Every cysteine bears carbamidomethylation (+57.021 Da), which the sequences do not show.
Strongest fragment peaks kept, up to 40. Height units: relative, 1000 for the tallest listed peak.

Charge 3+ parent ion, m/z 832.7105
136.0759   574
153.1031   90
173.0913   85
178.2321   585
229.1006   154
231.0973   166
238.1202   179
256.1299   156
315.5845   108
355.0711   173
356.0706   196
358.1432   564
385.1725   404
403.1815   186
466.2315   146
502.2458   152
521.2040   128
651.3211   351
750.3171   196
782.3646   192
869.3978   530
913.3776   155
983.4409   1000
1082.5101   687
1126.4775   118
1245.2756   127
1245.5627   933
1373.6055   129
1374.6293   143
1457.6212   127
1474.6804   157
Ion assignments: y5 651.3211; y6 +M 782.3646; y7 +S 869.3978; y8 +N 983.4409; y9 +V 1082.5101; y10 +Y 1245.5627; y11 +Q 1373.6055; y12 +T 1474.6804; b2 +AT 173.0913; b4 +TE 403.1815; b5 +V 502.2458; y12-17 1457.6212; b3-18 256.1299; b4-18 385.1725; internal PM 229.1006; internal TE 231.0973; internal PME 358.1432; internal PMEY 521.2040; internal PMEYTQ 750.3171; Imm-Y 136.0759
Putative peptide: ATTEVPMEYTQYVNSMQQYGR
Conf.: 99%
Error: -0.0 ppm | Intensity explained: 77% | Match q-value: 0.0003 | Protein: Protein transport protein Sec24C isoform X1 (LOC113498362, A0A7E5W0N1) | Protein positions: 695-715 | Species: Trichoplusia ni | Order not fixed by the main ion series: A1-T2, T3-E4, P6-Y9, Q17-R21

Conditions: The study's record names Spodoptera frugiperda and Trichoplusia ni. Experimental condition: strain: High Five; material: cells; extract: tryptic peptides, high pH reversed-phase prefractionated; method: MaxQuant Andromeda peak list, HCD FTMS. Protease for the digest: trypsin. Charge deconvolution was applied to those fragments whose charge was readable.